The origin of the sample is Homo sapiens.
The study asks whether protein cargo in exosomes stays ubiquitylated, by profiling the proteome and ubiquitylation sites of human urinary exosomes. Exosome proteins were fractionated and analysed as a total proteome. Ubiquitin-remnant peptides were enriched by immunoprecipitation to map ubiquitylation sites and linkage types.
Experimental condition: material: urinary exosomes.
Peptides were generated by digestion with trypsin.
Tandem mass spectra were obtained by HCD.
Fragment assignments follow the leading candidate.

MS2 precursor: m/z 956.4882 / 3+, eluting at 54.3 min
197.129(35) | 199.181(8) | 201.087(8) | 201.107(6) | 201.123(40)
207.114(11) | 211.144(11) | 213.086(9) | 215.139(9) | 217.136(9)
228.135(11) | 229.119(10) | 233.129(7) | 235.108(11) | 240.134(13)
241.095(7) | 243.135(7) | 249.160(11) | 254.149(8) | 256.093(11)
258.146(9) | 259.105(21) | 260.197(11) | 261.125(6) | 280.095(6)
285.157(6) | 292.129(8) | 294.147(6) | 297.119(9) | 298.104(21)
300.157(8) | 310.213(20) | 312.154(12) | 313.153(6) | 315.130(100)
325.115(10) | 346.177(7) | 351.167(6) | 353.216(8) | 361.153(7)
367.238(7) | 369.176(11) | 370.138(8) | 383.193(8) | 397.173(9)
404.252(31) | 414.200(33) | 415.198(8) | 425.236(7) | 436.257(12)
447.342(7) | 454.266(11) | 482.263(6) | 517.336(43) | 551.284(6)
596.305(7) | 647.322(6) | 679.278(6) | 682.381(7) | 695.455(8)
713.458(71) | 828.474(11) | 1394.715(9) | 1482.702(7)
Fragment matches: 260.197: y2; 404.252: y4; 517.336: y5; 713.458: y7; 315.130: b3; 414.200: b4; 695.455: y7-H2O; 297.119: b3-H2O; 298.104: b3-NH3; 397.173: b4-NH3; 240.134: int. LGS-H2O; 241.095: int. SGN-H2O; 258.146: int. LGS; 259.105: int. SGN; 285.157: int. GNI; 300.157: int. AEV; 310.213: int. PVL; 312.154: int. DPV; 454.266: int. PVLGS
Likeliest peptide: NAEVLYSIESGNIGNSFMIDPVLGSIK (prob. 90%)
PTMs: none | Monoisotopic mass: 2866.4423 Da | Error: +0.2 ppm | Bonds covered: 6 of 26 | Neutral mass: 2866.443 Da